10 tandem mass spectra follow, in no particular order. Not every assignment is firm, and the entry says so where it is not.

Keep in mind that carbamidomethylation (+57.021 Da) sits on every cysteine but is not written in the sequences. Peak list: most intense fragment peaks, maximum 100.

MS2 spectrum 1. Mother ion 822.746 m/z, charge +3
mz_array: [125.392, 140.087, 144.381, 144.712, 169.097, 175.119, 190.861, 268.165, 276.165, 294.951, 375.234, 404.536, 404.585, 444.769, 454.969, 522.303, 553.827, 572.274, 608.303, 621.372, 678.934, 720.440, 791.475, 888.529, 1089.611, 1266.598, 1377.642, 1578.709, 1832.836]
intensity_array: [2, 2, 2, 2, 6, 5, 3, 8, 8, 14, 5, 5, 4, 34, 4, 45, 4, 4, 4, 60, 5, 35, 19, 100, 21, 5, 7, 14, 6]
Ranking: {"IKEYFYTSGKCSNPAVVFVTR": "90%"}
Peak identities:
internal PA	169.097
y1	175.119
internal PAV	268.165
y2	276.165
y3	375.234
y8++	444.769
y4	522.303
y5	621.372
y6	720.440
y7	791.475
y8	888.529
y10	1089.611
b11	1377.642
b13	1578.709

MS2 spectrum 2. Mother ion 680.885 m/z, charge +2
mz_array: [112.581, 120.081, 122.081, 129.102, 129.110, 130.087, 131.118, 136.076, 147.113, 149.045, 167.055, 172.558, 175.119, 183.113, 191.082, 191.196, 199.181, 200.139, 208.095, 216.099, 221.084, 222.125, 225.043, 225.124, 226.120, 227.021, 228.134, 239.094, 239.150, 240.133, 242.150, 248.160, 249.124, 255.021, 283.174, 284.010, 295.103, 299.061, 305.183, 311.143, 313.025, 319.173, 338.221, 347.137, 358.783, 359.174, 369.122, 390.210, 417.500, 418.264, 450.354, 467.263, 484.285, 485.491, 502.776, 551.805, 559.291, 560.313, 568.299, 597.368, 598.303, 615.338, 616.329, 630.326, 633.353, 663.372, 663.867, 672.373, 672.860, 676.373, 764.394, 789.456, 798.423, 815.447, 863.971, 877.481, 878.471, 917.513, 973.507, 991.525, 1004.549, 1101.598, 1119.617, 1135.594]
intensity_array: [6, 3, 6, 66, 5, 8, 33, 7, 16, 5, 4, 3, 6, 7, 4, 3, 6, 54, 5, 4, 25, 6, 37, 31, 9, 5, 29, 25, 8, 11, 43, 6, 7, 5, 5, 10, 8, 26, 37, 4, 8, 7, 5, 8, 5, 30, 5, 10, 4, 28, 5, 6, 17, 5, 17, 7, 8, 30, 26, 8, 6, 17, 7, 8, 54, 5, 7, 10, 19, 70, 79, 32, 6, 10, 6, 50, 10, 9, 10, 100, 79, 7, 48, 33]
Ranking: {"QIKNLMSQLGTK": "98%"}
Peak identities:
y1-H2O	129.102
y1-NH3	130.087
y1	147.113
internal NL-CO	200.139
internal SQ	216.099
b2-NH3	225.124
internal NL	228.134
b2	242.150
y2	248.160
y3	305.183
internal MSQ	347.137
internal NLM	359.174
y4	418.264
b4-NH3	467.263
b4	484.285
y10-NH3++	551.805
y10++	560.313
b5	597.368
y6-H2O	615.338
y6-NH3	616.329
y6	633.353
prec-NH3++	672.373
y7	764.394
b7-NH3	798.423
b7	815.447
y8	877.481
y9-H2O	973.507
y9	991.525
y10-H2O	1101.598
y10	1119.617

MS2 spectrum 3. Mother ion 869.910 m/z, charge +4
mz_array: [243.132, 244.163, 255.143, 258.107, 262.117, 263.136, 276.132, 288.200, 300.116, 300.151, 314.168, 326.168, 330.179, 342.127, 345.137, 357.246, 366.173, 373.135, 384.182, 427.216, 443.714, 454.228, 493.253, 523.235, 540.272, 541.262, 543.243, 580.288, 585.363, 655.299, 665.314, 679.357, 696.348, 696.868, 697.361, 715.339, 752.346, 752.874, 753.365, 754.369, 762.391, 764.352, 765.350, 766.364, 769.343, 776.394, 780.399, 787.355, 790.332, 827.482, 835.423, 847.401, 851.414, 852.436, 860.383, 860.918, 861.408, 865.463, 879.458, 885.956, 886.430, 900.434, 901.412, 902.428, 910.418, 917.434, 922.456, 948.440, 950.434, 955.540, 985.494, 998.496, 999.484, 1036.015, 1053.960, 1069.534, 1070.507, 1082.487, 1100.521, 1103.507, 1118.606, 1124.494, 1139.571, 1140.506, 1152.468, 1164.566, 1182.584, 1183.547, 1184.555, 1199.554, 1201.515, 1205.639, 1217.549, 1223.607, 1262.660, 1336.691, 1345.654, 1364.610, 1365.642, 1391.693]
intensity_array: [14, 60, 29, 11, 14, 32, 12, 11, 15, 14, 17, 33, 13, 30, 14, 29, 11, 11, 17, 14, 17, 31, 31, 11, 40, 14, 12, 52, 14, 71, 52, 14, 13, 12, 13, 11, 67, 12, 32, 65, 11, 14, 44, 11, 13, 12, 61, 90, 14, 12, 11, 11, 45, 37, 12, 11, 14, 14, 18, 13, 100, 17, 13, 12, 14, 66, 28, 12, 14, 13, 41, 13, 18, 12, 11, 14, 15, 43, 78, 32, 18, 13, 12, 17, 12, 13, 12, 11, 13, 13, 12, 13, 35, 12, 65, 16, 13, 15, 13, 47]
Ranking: {"TPEVTCVVVDVSQEDPEVQFNWYVDGVEVH isolated at M+1": "90%"}
Peak identities:
y2	255.143
a3	300.151
internal VVD	314.168
internal PEV	326.168
internal EDP	342.127
internal SQE	345.137
y3-H2O	366.173
internal QED	373.135
y3	384.182
b4	427.216
internal PEVQ	454.228
y5	540.272
y6	655.299
internal PEVQFN	715.339
y7	754.369
b7-H2O	769.343
b7	787.355
b8	886.430
y8	917.434
b9	985.494
b10	1100.521
y9	1103.507
y10	1217.549
y11	1364.610

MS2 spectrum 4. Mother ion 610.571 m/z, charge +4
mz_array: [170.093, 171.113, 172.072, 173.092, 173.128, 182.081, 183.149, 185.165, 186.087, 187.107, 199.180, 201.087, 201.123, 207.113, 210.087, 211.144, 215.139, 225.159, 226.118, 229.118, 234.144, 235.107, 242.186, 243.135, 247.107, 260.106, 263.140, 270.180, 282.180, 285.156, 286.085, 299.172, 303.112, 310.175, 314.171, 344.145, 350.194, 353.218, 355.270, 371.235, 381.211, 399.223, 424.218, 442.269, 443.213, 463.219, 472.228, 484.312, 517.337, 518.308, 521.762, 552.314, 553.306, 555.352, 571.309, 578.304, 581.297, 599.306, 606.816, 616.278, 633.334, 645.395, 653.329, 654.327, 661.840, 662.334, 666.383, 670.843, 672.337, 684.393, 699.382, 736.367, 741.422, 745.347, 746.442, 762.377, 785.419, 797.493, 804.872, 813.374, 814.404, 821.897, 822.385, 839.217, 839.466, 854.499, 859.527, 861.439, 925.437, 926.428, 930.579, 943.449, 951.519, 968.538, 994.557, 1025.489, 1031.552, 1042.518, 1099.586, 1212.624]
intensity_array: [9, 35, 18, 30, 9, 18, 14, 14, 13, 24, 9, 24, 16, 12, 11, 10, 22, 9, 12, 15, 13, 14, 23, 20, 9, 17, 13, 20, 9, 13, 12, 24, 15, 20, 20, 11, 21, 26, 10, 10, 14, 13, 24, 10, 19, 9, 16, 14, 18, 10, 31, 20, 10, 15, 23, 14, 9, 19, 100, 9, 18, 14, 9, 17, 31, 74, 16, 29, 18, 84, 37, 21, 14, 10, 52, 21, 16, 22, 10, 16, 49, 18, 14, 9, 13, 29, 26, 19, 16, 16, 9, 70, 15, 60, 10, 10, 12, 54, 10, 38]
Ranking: {"LKLEAELGNMQGLVEDFKNKY": "99%"}
Peak identities:
internal LG	171.113
internal GN	172.072
internal EA-CO	173.092
y1	182.081
internal QG	186.087
internal EA	201.087
internal VE-CO	201.123
internal LE-CO	215.139
b2-NH3	225.159
internal VE	229.118
b4-NH3++	234.144
b2	242.186
internal LE	243.135
internal MQ	260.106
internal GLV	270.180
internal LGN	285.156
internal QGL	299.172
internal GNM	303.112
y2	310.175
internal LEA	314.171
internal VED	344.145
y5++	350.194
b3	355.270
internal GLVE	399.223
y3	424.218
internal LEAE	443.213
y7-H2O++	463.219
y7++	472.228
b4	484.312
internal FKNK	518.308
y8++	521.762
y4	552.314
b5	555.352
y9++	578.304
y10++	606.816
y11-H2O++	661.840
y11-NH3++	662.334
b6-H2O	666.383
y11++	670.843
b6	684.393
y5	699.382
y12++	736.367
y6	814.404
y14++	821.897
b8	854.499
y7-H2O	925.437
y7-NH3	926.428
y7	943.449
b9-NH3	951.519
b9	968.538
y8-NH3	1025.489
y8	1042.518
b10	1099.586
y10	1212.624

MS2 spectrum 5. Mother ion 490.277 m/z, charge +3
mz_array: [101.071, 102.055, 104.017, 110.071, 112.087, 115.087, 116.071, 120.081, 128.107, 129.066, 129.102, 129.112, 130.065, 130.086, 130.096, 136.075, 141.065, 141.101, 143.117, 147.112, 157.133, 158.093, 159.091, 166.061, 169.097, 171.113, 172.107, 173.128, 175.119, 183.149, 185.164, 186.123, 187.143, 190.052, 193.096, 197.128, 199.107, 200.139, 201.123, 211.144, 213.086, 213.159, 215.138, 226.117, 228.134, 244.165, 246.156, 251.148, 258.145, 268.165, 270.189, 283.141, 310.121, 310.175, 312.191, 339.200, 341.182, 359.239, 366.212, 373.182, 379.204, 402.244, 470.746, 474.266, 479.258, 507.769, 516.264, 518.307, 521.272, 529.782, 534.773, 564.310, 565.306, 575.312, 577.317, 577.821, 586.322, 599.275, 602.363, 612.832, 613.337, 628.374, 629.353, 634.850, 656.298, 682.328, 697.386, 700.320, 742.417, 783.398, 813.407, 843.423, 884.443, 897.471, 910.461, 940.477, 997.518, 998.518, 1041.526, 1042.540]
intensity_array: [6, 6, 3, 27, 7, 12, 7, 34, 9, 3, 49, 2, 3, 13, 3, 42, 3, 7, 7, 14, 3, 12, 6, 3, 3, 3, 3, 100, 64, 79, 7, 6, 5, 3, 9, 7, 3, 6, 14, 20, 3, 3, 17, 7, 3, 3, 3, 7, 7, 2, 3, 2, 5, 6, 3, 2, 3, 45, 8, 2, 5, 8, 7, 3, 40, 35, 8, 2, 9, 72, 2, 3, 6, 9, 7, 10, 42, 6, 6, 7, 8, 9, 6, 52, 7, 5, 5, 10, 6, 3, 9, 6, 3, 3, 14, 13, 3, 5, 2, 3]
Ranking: {"SIPITPERTDIAR": "99%"}
Peak identities:
immonium E	102.055
immonium R-NH3	112.087
immonium R	129.112
y1-NH3	158.093
internal TP-CO	171.113
a2	173.128
y1	175.119
internal IP-CO	183.149
internal IT-CO	187.143
internal IT-H2O	197.128
internal TP	199.107
b2	201.123
internal IP	211.144
internal IT	215.138
y2	246.156
internal PIT	312.191
y3	359.239
y6++	366.212
internal RTD	373.182
y8-NH3++	470.746
y4	474.266
y8++	479.258
y9-NH3++	521.272
y9++	529.782
y5	575.312
y10-H2O++	577.317
y10-H2O++ M+1	577.821
y10++	586.322
internal PERTD	599.275
y11++	634.850
y7-NH3	843.423
y8-NH3	940.477
y9-NH3	1041.526

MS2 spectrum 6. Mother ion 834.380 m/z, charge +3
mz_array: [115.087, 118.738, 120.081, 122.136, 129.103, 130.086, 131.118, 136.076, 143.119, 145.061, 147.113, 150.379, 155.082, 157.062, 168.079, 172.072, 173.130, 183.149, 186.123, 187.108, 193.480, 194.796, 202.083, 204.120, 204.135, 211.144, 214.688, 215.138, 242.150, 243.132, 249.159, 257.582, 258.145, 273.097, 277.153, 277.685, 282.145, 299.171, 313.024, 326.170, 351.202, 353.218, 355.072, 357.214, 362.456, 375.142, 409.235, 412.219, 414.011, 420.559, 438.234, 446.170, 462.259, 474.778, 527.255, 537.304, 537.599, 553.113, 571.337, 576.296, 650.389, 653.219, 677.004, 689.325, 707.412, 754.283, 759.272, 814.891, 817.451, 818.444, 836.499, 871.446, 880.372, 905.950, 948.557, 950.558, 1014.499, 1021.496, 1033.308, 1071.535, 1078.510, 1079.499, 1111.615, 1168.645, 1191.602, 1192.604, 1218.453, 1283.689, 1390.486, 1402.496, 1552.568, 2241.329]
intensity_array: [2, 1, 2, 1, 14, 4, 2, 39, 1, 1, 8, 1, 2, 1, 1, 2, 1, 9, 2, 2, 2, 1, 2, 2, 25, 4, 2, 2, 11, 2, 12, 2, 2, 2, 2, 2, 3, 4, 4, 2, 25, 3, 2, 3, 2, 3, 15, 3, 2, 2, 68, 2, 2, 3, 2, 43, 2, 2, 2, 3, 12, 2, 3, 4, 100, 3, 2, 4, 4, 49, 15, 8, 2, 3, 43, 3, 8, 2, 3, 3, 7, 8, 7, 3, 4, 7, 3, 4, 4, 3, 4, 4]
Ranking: {"SCN(deam)GDSGGPLICNGYLQGLVSFGK": "45%", "SCNGDSGGPLICN(deam)GYLQGLVSFGK": "40%"}
Same sequence; the site is what is uncertain.
Peak identities (top candidate):
immonium F	120.081
y1-H2O	129.103
y1-NH3	130.086
immonium Y	136.076
internal SG	145.061
y1	147.113
internal GP	155.082
internal NG	172.072
internal PL-CO	183.149
y2-H2O	186.123
y2-NH3	187.108
internal SGG	202.083
y2	204.135
internal PL	211.144
internal LQ	242.150
internal YL-CO	249.159
internal YL	277.153
internal LQG	299.171
y3	351.202
internal GLVS	357.214
y8-H2O++	409.235
y4	438.234
y9++	474.778
y5	537.304
y6	650.389
y7	707.412
y8-H2O	817.451
y8-NH3	818.444
y9	948.557
y10	1111.615
y11	1168.645

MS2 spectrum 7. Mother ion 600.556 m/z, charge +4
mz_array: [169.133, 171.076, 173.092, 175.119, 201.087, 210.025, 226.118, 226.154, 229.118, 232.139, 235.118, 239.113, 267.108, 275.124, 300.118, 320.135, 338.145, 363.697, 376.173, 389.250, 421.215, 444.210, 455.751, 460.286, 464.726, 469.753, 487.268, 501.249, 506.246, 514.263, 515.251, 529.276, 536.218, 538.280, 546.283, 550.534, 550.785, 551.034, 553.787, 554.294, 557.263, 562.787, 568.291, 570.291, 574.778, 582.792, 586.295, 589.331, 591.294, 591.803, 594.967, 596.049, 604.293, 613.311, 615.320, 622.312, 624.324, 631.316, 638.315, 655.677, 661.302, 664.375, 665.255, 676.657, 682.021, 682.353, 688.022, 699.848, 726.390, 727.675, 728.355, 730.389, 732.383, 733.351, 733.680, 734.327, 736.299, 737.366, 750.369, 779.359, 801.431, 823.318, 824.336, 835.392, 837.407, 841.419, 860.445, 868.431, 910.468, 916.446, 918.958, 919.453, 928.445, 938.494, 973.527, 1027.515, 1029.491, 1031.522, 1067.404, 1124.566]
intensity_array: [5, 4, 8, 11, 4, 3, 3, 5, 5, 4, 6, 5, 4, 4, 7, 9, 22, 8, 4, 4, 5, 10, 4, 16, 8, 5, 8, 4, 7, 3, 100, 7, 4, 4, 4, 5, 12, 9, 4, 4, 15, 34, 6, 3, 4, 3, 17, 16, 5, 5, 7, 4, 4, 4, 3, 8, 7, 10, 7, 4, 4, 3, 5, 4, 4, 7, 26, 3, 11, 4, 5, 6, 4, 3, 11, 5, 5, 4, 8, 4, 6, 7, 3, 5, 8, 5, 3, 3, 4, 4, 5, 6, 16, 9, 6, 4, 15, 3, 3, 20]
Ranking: {"AEHPKTHVTHHPVSDHEATLR": "99%"}
Peak identities:
a2	173.092
y1	175.119
b2	201.087
b3-H2O	320.135
b3	338.145
y6++	363.697
internal THH	376.173
y3	389.250
y7++	421.215
y4	460.286
y8++	464.726
y9++	514.263
y19++++	550.534
y19++++ M+1	550.785
y19++++ M+2	551.034
y10-H2O++	553.787
y10-H2O++ M+1	554.294
y10++	562.787
y20++++	582.792
y5	589.331
prec-H2O++++	596.049
b16+++	604.293
y11-H2O++	622.312
y11++	631.316
b11++	638.315
y17+++	655.677
internal PKTHVT	664.375
y18+++	688.022
y12++	699.848
y6	726.390
y13++	750.369
b15++	837.407
y7	841.419
y15++	868.431
y16++	918.958
y16++ M+1	919.453
y8	928.445
y9	1027.515
y18++	1031.522
y10	1124.566

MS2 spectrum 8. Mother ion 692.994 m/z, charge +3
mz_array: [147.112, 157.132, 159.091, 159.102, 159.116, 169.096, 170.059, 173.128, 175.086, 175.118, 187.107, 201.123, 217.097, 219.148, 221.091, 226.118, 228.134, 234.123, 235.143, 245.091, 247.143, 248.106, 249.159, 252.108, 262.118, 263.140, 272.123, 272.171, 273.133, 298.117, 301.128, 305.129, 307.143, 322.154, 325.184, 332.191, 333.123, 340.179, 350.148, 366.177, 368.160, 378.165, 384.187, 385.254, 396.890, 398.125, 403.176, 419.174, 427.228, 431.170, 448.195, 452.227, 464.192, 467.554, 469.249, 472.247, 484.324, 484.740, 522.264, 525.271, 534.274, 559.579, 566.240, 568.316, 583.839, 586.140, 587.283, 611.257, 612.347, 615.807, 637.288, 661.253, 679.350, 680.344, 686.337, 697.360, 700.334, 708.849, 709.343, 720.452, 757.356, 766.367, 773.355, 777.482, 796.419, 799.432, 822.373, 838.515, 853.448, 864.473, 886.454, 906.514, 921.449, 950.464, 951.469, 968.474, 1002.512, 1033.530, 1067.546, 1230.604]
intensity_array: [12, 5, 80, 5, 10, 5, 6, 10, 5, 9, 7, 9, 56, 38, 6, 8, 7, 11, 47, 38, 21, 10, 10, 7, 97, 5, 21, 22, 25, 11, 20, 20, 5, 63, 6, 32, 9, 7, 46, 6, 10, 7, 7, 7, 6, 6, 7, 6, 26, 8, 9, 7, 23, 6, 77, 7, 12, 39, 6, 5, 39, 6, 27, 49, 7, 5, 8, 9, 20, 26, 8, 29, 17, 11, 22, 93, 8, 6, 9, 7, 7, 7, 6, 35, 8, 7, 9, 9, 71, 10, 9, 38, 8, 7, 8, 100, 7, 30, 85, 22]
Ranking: {"(carb)-EVQFNWYVDGVEVHNAK": "90%"}
Peak identities:
y1	147.112
immonium W	159.091
y2-NH3	201.123
internal VQ	228.134
internal FN-CO	234.123
internal YV-CO	235.143
internal HN	252.108
internal FN	262.118
internal YV	263.140
b2	272.123
internal NW-CO	273.133
internal NW	301.128
internal WY-CO	322.154
y3	332.191
y6-H2O++	340.179
internal WY	350.148
internal EVH	366.177
internal YVD	378.165
y8++	427.228
internal FNW	448.195
y4-NH3	452.227
internal NWY	464.192
y4	469.249
y9++	484.740
y10-H2O++	525.271
y10++	534.274
y5	568.316
internal FNWY	611.257
y11++	615.807
y6-H2O	679.350
y6	697.360
y12-NH3++	700.334
y12++	708.849
y13-NH3++	757.356
y8	853.448
y9-H2O	950.464
y9-H2O M+1	951.469
y9	968.474
y10	1067.546
y11	1230.604

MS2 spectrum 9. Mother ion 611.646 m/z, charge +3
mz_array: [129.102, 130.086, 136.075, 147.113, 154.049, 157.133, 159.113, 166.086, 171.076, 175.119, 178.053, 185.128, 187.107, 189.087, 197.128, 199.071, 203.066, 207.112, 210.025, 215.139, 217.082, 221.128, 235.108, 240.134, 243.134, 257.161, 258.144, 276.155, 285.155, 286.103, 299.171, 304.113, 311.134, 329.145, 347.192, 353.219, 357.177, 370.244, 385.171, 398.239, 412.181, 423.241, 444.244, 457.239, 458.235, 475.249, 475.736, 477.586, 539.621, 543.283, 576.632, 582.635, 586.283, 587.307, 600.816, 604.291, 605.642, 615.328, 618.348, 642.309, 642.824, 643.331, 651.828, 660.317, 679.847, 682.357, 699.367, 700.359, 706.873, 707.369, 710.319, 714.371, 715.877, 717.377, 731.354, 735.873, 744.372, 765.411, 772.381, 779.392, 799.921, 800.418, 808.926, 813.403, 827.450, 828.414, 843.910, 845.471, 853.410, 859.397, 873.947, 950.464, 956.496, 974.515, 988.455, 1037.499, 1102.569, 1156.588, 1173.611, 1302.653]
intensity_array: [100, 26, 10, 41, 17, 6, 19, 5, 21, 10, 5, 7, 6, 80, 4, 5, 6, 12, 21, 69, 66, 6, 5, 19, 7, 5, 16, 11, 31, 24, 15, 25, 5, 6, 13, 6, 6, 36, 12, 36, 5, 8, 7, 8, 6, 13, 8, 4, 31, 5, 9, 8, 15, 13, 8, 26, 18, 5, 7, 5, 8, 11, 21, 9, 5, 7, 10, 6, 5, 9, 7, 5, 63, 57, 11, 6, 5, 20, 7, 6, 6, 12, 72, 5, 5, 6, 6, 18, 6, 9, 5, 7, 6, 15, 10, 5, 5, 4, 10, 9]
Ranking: {"SESVKEAQEKLEQAEK": "99%"}
Peak identities:
y1-H2O	129.102
y1-NH3	130.086
y1	147.113
internal SV-CO	159.113
internal SV	187.107
a2	189.087
b2-H2O	199.071
internal LE-CO	215.139
b2	217.082
internal LE	243.134
y2-H2O	258.144
y2	276.155
b3-H2O	286.103
b3	304.113
internal EAQ-H2O	311.134
internal EAQ	329.145
y3	347.192
b7-H2O++	357.177
b4-H2O	385.171
y7++	423.241
internal ESVK	444.244
y4-H2O	457.239
y4	475.249
y14+++	539.621
y15+++	582.635
y5-H2O	586.283
y10++	587.307
y5	604.291
prec-H2O+++	605.642
b6-H2O	642.309
y11-H2O++	642.824
y11-H2O++ M+1	643.331
y11++	651.828
b6	660.317
b12++	679.847
y6-H2O	699.367
y12-H2O++	706.873
y12-NH3++	707.369
y12++	715.877
y6	717.377
b7	731.354
y13++	765.411
b14++	779.392
y14-H2O++	799.921
y14-NH3++	800.418
y14++	808.926
b15++	843.910
y7	845.471
y8-H2O	956.496
y8	974.515
b9	988.455
y9	1102.569
y10-NH3	1156.588
y10	1173.611
y11	1302.653

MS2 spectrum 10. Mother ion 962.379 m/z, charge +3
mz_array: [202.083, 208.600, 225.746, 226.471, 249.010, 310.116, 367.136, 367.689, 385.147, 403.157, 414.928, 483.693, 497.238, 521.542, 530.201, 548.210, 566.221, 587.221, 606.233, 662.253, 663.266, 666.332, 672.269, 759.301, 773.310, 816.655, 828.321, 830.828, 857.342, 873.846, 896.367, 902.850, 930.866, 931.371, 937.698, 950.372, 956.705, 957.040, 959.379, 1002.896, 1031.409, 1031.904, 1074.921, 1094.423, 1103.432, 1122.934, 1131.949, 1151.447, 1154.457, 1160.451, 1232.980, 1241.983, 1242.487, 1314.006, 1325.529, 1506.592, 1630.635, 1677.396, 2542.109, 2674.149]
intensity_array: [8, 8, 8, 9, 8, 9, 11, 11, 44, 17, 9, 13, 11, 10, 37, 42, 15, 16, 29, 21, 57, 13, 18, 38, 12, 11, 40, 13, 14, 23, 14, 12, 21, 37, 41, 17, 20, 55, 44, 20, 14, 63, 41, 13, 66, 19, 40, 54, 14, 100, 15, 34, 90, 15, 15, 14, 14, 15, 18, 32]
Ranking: {"GGSGGSYGGGSGSGGGSGGGYGGGSGGGHSGGSGGGHSG": "99%"}
Peak identities:
b3	202.083
b6-H2O	385.147
b6	403.157
b7-H2O	548.210
b7	566.221
b9-H2O	662.253
y18++	663.266
y9	672.269
y10	759.301
y20++	773.310
y23++	873.846
y11	896.367
y25++	930.866
y25++ M+1	931.371
b13-H2O	950.372
prec-NH3+++	956.705
prec-NH3+++ M+1	957.040
y26++	959.379
y27++	1002.896
y28++	1031.409
y29++	1074.921
y30-H2O++	1094.423
y30++	1103.432
y31-H2O++	1122.934
y31++	1131.949
y32-H2O++	1151.447
y15	1154.457
y32++	1160.451
y33-H2O++	1232.980
y33++	1241.983
y33++ M+1	1242.487
y35++	1314.006
y18	1325.529

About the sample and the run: The material is from Homo sapiens. Fragmentation = HCD.